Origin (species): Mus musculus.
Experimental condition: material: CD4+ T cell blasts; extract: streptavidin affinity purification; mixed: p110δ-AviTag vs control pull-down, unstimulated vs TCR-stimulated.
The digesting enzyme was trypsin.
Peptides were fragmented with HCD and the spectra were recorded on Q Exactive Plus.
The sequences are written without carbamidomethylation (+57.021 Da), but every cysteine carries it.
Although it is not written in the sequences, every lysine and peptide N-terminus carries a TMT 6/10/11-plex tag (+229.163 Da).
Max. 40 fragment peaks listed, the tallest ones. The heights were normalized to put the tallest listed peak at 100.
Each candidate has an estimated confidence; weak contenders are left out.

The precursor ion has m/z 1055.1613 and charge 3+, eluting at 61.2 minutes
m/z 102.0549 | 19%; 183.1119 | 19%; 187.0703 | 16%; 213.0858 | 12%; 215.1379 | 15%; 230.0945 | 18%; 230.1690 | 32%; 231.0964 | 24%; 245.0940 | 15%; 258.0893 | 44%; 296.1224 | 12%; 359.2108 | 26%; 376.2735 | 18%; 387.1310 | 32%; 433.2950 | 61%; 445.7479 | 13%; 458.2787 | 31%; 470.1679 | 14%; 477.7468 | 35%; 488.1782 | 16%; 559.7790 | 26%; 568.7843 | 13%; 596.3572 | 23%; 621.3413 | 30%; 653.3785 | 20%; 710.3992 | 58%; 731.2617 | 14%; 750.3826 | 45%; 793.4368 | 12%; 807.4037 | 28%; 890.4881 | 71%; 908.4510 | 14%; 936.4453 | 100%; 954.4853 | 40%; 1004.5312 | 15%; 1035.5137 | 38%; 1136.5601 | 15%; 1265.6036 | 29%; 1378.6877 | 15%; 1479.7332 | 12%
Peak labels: 376.2735 -> y1, 433.2950 -> y2, 596.3572 -> y3, 653.3785 -> y4, 710.3992 -> y5, 954.4853 -> y7, 477.7468 -> y7(2+), 359.2108 -> b1, 458.2787 -> b2, 621.3413 -> b3, 750.3826 -> b4, 807.4037 -> b5, 936.4453 -> b6, 1035.5137 -> b7, 1136.5601 -> b8, 1265.6036 -> b9, 1378.6877 -> b10, 1479.7332 -> b11, 793.4368 -> y6-CH4SO, 890.4881 -> y7-CH4SO, 445.7479 -> y7-CH4SO(2+), 1004.5312 -> y8-CH4SO, 908.4510 -> a6, 187.0703 -> int(EG), 213.0858 -> int(TE-H2O), 215.1379 -> int(LT), 230.0945 -> int(PC-CO), 231.0964 -> int(TE), 245.0940 -> int(PM(ox)), 258.0893 -> int(PC), 387.1310 -> int(PCE), 488.1782 -> int(TPCE), 731.2617 -> int(PCETEN), 102.0549 -> Imm-E, 230.1690 -> whole tag
Match: EVYEGEVTELTPCETENPM(ox)GGYGK
Conf.: 99%
Chemical formula: C130[13C]8H213N29[15N]2O49S2; Theoretical neutral mass: 3162.4779 Da; Error: -5.0 ppm; Matched intensity: 92%; Bonds covered: 17 of 23; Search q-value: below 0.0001; Protein match: RuvB-like 1 (Ruvbl1, P60122)